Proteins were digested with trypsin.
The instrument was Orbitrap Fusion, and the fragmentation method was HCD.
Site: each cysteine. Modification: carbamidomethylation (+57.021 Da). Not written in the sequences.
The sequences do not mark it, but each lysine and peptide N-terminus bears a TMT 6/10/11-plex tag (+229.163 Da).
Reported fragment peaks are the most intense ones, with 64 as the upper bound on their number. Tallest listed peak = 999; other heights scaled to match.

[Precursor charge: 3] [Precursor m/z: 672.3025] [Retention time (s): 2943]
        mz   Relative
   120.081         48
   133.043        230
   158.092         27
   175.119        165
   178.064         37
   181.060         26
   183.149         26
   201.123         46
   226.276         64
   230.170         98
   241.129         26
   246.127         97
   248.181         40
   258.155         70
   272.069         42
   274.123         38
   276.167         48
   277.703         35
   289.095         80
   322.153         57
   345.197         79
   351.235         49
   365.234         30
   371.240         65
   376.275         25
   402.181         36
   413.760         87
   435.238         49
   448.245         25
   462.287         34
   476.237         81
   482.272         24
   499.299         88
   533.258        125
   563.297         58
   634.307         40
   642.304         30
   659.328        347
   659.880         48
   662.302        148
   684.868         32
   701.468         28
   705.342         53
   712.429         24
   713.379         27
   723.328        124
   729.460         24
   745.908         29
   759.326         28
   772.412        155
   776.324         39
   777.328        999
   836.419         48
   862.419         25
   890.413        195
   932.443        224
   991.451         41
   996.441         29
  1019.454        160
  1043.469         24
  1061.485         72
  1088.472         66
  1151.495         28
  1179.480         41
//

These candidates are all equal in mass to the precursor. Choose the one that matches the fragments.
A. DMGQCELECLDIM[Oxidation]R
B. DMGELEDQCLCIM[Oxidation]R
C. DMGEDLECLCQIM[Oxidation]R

C, peptide DMGEDLECLCQIM[Oxidation]R.

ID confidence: very high, 99%
Peak labels: 133.043 [imm(C(cam))] | 158.092 [y1-NH3] | 175.119 [y1] | 230.170 [intact tag] | 246.127 [int CL-CO] | 258.155 [y2-CH4SO] | 274.123 [int CL] | 289.095 [int CQ] | 322.153 [y2] | 345.197 [b1] | 371.240 [y3-CH4SO] | 402.181 [int LCQ] | 435.238 [y3] | 448.245 [a2] | 476.237 [b2] | 499.299 [y4-CH4SO] | 533.258 [b3] | 563.297 [y4] | 634.307 [a4] | 659.328 [y5-CH4SO] | 662.302 [b4] | 723.328 [y5] | 772.412 [y6-CH4SO] | 777.328 [b5] | 836.419 [y6] | 862.419 [a6] | 890.413 [b6] | 932.443 [y7-CH4SO] | 996.441 [y7] | 1019.454 [b7] | 1061.485 [y8-CH4SO] | 1151.495 [a8] | 1179.480 [b8]